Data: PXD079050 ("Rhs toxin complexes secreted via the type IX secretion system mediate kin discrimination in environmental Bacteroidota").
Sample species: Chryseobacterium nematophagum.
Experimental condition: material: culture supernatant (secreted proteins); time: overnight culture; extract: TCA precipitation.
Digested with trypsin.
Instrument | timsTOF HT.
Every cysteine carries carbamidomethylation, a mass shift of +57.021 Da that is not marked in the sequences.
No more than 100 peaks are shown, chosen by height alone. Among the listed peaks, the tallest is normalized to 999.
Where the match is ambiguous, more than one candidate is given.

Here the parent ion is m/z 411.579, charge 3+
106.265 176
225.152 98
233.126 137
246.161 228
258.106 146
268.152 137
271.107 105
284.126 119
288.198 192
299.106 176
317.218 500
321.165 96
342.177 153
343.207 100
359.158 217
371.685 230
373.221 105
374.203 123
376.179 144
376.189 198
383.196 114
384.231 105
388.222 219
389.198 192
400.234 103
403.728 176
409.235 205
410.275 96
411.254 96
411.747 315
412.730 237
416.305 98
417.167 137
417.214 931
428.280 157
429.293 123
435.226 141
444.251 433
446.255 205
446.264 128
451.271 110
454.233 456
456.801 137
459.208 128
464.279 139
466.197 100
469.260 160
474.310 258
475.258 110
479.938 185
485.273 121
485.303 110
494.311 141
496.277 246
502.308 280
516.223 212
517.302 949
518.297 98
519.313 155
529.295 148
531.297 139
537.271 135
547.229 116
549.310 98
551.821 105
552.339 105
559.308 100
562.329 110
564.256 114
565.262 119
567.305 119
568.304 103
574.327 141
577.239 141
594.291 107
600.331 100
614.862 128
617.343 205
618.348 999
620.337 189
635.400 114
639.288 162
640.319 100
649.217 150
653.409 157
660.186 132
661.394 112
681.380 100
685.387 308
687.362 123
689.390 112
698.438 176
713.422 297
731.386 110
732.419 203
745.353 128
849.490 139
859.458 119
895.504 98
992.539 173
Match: IKPYLTAEGIK
Estimated probability: 99%
Molecular formula: C58H97N13O16
Calculated monoisotopic mass: 1231.7176 Da
Protein match: DUF3109 family protein (D1631_06495, A0A3M7TDM1)
Taxon: Chryseobacterium nematophagum
Observed mass: 1231.715 Da
Peak identities: y3 at 317.218, y4 at 446.264, y5 at 517.302, y6 at 618.348, y9(2+) at 496.277, b4 at 502.308, y6-H2O at 600.331, y7-H2O at 713.422, y10-NH3(2+) at 551.821, b4-NH3 at 485.273, b6-H2O at 698.438, a4 at 474.310, internal-TAEG at 359.158, internal-PYLT at 475.258